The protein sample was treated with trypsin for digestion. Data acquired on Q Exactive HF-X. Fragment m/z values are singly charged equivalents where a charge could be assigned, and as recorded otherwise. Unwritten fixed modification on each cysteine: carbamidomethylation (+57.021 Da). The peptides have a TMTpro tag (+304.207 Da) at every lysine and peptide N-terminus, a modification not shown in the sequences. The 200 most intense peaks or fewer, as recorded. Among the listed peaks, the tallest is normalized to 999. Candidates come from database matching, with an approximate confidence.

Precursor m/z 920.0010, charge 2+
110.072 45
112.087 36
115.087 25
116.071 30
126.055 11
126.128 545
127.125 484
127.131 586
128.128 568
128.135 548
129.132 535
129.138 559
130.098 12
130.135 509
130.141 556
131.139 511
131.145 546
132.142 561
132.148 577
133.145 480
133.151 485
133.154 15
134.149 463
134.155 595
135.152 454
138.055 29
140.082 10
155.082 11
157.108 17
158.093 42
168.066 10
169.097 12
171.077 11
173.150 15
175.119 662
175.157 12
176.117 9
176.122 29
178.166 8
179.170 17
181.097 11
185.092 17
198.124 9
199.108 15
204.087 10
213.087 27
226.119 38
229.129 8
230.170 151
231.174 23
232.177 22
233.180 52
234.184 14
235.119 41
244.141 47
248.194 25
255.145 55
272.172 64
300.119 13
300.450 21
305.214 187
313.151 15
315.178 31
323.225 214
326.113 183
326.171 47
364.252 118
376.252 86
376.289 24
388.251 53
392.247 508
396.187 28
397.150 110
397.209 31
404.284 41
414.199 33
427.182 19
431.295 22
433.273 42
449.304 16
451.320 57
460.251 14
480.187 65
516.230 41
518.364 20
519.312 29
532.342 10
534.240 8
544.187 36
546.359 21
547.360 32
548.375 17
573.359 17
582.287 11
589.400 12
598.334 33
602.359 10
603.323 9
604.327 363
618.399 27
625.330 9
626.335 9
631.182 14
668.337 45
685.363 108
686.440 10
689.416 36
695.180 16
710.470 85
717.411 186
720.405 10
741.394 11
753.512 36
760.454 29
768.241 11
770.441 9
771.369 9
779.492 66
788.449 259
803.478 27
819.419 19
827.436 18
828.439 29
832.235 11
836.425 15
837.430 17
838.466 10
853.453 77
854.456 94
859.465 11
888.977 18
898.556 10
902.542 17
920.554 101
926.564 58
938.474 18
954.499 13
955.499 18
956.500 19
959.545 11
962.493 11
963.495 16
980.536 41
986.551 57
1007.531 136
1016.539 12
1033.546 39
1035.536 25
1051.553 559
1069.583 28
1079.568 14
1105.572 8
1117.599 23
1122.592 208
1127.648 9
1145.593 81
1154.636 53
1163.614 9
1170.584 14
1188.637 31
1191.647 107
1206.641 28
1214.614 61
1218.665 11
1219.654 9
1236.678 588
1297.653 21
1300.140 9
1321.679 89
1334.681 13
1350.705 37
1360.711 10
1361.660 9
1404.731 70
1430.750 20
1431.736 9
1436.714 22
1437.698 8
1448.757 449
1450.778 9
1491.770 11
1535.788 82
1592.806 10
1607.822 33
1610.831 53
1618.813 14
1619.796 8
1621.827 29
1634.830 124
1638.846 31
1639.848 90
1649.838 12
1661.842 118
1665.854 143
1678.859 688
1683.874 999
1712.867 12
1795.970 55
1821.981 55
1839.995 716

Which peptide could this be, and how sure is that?
SPDLAPTPAPQSTPR
Estimated confidence: confident

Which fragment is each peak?
imm R-17 112.087; tag reporter 126.128; tag reporter 127.125; tag reporter 127.131; tag reporter 128.128; tag reporter 128.135; tag reporter 129.132; tag reporter 129.138; tag reporter 130.135; tag reporter 130.141; tag reporter 131.139; tag reporter 131.145; tag reporter 132.142; tag reporter 132.148; tag reporter 133.145; tag reporter 133.151; tag reporter 133.154; tag reporter 134.149; tag reporter 134.155; tag reporter 135.152; y(1)-18 157.108; y(1)-17 158.093; y(1) 175.119; y(1) M+1 176.122; y(2)-17 255.145; y(2) 272.172; tag ion 305.214; int(PQS) 313.151; int(PDL) 326.171; a(1) 364.252; b(1) 392.247; int(PDLA) 397.209; int(PQST) 414.199; y(4) 460.251; int(PAPQST) 582.287; b(3) 604.327; y(6)-17 668.337; y(6) 685.363; a(4) 689.416; b(4) 717.411; a(5) 760.454; b(5)-18 770.441; b(5) 788.449; y(8)-17 836.425; y(8) 853.453; y(9) 954.499; b(7) 986.551; y(10)-18 1033.546; y(10) 1051.553; y(11)-17 1105.572; y(11) 1122.592; b(9) 1154.636; y(13) 1350.705

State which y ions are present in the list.
y1, y2, y4, y6, y8, y9, y10, y11 and y13.

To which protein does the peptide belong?
Eukaryotic translation initiation factor 2A (EIF2A, Q9BY44), residues 506 to 520.

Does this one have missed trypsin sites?
Missed cleavages: none.

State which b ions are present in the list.
b1, b3, b4, b5, b7 and b9.